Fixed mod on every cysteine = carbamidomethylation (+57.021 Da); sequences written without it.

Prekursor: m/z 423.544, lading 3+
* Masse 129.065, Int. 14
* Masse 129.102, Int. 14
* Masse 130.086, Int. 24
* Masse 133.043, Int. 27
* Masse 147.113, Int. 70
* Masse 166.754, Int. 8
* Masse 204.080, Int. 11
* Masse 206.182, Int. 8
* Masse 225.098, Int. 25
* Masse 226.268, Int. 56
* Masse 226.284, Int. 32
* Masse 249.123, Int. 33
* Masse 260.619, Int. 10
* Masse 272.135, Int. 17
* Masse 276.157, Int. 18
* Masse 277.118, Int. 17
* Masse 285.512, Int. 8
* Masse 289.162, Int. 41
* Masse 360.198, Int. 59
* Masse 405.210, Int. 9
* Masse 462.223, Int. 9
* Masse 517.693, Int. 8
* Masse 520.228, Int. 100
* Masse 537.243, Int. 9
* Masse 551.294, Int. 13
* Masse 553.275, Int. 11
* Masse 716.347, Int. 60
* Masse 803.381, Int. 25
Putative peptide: AGLSHSPVCAGGR [0.99]
Calculated monoisotopic mass: 1267.6092 Da
Bonds covered: 6 of 12
Protein's organism: Chlamydomonas reinhardtii
Peak annotations:
m/z 520.23: y5
m/z 716.35: y7
m/z 360.20: y4
m/z 289.16: y3
m/z 133.04: Imm-C(cam)
m/z 225.10: internal SH
m/z 803.38: y8
m/z 272.14: y3-NH3
m/z 129.07: b2
m/z 553.28: b6
m/z 260.62: y5^2

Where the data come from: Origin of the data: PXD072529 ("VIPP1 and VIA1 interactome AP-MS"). Species in the dataset: Synechocystis sp. PCC 6803 and Chlamydomonas reinhardtii. Conditions of this sample: extract: co-immunoprecipitation eluate, in-gel trypsin digest. The proteins had been digested by trypsin. Fragmentation technique: HCD.